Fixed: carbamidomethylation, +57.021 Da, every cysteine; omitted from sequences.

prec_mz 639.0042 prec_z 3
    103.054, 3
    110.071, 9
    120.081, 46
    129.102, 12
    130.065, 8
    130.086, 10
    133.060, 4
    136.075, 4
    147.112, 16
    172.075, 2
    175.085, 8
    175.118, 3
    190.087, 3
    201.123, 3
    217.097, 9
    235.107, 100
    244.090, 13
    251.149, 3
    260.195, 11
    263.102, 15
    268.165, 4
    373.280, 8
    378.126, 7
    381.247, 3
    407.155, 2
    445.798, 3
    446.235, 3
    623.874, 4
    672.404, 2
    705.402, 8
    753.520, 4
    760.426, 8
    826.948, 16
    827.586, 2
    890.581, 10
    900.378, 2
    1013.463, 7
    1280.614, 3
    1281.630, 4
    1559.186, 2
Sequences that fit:
#1 DFDQYNELHLPAVILK	99%
Mods: none | Calculated mass: 1913.9887 Da | Backbone bonds with an ion: 9 of 15 | Residues the ladder does not order: D1-F2, N6-L8, L10-V13
Peaks accounted for: {"imm. H": 110.071, "imm. F": 120.081, "y(1)-H2O+": 129.102, "y(1)-NH3+": 130.086, "imm. Y": 136.075, "y(1)+": 147.112, "a(2)+": 235.107, "internal DQ": 244.090, "internal LH": 251.149, "y(2)+": 260.195, "b(2)+": 263.102, "internal PAV": 268.165, "y(3)+": 373.280, "b(3)+": 378.126, "internal LPAV": 381.247, "internal DQY": 407.155, "y(8)++": 445.798, "y(11)++": 623.874, "y(12)++": 705.402, "y(7)+": 753.520, "y(13)-H2O++": 760.426, "y(14)++": 826.948, "y(8)+": 890.581}

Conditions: Organism(s): Homo sapiens. Recorded for this sample: fraction: 01. Fragmentation method: HCD.